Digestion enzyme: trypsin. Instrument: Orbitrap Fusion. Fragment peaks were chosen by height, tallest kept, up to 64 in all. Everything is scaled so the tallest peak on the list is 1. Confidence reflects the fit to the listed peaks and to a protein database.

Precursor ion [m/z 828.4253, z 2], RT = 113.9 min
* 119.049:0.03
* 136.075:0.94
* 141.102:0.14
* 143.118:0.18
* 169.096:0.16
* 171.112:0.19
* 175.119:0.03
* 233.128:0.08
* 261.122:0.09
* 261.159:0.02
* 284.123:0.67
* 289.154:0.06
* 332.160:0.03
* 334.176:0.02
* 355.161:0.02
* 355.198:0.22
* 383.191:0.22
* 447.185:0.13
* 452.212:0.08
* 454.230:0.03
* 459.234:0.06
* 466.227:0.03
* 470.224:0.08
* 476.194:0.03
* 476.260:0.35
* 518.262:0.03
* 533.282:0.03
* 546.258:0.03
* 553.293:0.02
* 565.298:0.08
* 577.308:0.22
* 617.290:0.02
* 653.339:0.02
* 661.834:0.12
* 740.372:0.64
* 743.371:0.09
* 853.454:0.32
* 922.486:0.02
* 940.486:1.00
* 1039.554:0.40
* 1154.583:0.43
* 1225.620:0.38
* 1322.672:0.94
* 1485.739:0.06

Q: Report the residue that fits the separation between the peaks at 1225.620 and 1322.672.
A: Observed 97.052, residue mass 97.053, matched to proline (P).

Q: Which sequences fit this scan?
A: {"AVYPADVSIYTPFGR": 0.99}

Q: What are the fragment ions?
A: imm(Y) (136.075), internal-PA-CO (141.102), a2 (143.118), internal-PA (169.096), b2 (171.112), y1 (175.119), internal-YP-CO (233.128), internal-YP (261.122), internal-PAD (284.123), internal-YPA (332.160), b3 (334.176), internal-PADV (383.191), internal-YPAD (447.185), y4-NH3 (459.234), internal-PADVS (470.224), y4 (476.260), y5 (577.308), b6 (617.290), y12^2+ (661.834), y6 (740.372), y13^2+ (743.371), y7 (853.454), y8 (940.486), y9 (1039.554), y10 (1154.583), y11 (1225.620), y12 (1322.672), y13 (1485.739)

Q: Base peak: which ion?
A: The identity of the m/z 940.486 peak is y8: the last 8 residues (SIYTPFGR), charge 1+.

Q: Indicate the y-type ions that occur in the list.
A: y1, y4, y5, y6, y7, y8, y9, y10, y11, y12 and y13.

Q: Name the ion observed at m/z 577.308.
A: Ion: y5. m/z: 577.308. Corresponds to the last 5 residues (TPFGR), charge 1+.